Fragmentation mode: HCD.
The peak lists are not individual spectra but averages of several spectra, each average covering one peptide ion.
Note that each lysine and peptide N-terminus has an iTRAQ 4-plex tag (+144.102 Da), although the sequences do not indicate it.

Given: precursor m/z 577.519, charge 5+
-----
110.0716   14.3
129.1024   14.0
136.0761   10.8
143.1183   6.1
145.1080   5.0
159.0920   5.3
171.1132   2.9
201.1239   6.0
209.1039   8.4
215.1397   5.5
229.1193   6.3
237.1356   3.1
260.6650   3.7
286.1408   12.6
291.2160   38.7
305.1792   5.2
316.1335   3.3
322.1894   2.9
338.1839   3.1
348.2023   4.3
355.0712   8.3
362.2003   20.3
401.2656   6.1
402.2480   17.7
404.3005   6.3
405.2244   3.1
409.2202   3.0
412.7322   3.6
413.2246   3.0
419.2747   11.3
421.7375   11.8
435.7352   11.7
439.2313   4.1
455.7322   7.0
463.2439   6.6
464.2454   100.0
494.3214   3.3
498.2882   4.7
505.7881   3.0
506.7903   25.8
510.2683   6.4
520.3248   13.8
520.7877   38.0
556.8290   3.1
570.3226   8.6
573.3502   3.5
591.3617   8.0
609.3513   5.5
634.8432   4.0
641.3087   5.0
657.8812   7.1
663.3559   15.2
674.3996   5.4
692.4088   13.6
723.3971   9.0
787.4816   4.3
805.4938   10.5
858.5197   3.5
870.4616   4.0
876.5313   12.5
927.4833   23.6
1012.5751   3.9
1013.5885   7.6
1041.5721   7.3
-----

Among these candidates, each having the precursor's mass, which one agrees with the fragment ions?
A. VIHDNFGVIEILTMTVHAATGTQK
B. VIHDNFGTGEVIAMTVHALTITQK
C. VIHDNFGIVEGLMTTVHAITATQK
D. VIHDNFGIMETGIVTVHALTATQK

The answer is C.

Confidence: 99%
Peak assignments: 110.0716 = imm. H, 143.1183 = int. GI-CO, 145.1080 = tag ion, 171.1132 = int. GI, 201.1239 = int. TV, 209.1039 = int. HA, 215.1397 = int. IT, 229.1193 = int. VE, 237.1356 = int. VH, 260.6650 = y3++, 286.1408 = int. VEG, 291.2160 = y1, 305.1792 = b4++, 322.1894 = int. HAI, 338.1839 = int. TVH, 362.2003 = b5++, 401.2656 = y2-H2O, 402.2480 = y2-NH3, 409.2202 = int. TVHA, 419.2747 = y2, 435.7352 = b6++, 439.2313 = int. TTVH, 455.7322 = b7-NH3++, 464.2454 = b7++, 494.3214 = b3, 498.2882 = y8-H2O++, 520.3248 = y3, 520.7877 = b8++, 556.8290 = y9++, 570.3226 = b9++, 573.3502 = y4-H2O, 591.3617 = y4, 609.3513 = b4, 634.8432 = b10++, 657.8812 = y11++, 663.3559 = b11++, 674.3996 = y5-H2O, 692.4088 = y5, 723.3971 = b5, 787.4816 = y6-H2O, 805.4938 = y6, 858.5197 = y7-H2O, 870.4616 = b6, 876.5313 = y7, 927.4833 = b7, 1013.5885 = y8